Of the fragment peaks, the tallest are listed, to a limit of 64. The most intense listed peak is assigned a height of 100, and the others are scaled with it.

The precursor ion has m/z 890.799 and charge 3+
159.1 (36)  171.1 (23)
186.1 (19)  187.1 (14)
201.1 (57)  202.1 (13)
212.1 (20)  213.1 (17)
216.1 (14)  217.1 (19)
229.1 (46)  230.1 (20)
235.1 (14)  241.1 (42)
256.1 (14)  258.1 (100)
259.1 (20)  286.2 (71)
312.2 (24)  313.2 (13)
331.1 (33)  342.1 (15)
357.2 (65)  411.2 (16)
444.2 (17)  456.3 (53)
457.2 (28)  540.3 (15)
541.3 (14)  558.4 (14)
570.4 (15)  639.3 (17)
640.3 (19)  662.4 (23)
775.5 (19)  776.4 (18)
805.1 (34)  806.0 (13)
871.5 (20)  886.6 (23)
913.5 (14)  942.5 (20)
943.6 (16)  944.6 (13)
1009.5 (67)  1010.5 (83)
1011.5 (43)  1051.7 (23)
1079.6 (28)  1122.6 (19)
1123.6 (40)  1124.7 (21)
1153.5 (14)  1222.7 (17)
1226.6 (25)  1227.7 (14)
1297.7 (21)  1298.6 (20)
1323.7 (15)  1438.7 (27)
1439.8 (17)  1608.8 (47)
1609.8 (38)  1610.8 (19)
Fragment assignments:
* 212.1 = y2 +GK(+8)
* 570.4 = y5 +NPF
* 871.5 = y8 +SLT
* 942.5 = y9 +A
* 1079.6 = y10 +H
* 540.3 = y10^2+
* 1226.6 = y11 +F
* 1297.7 = y12 +A
* 1608.8 = y15 +PTL
* 805.1 = y15^2+
* 886.6 = y16^2+ +Y
* 1051.7 = y19^2+ +SQD
* 286.2 = b2 +WV
* 357.2 = b3 +A
* 342.1 = y3-17
* 640.3 = y12-18^2+
* 258.1 = a2
* 229.1 = y4^2+ or b4^2+
* 456.3 = y4 or b4
* 159.1 = Imm-W
* 1227.7 = y11 M+1
* 1298.6 = y12 M+1
* 1609.8 = y15 M+1
Best candidate: WVAVLSQDYPTLAFHASLTNPFGK(+8)
Probability: 99%
Could also be: none close
Theoretical neutral mass: 2669.3733 Da
Matched intensity: 44%
Backbone bonds with an ion: 12 of 23
Taxon: Homo sapiens
Measured neutral mass: 2669.375 Da

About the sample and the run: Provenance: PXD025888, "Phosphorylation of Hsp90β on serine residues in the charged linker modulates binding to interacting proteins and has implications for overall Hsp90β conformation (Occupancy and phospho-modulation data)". Source organism: Homo sapiens. Acquisition was done on Orbitrap Fusion. Low-resolution MS/MS; allow 0.5 m/z on fragment masses.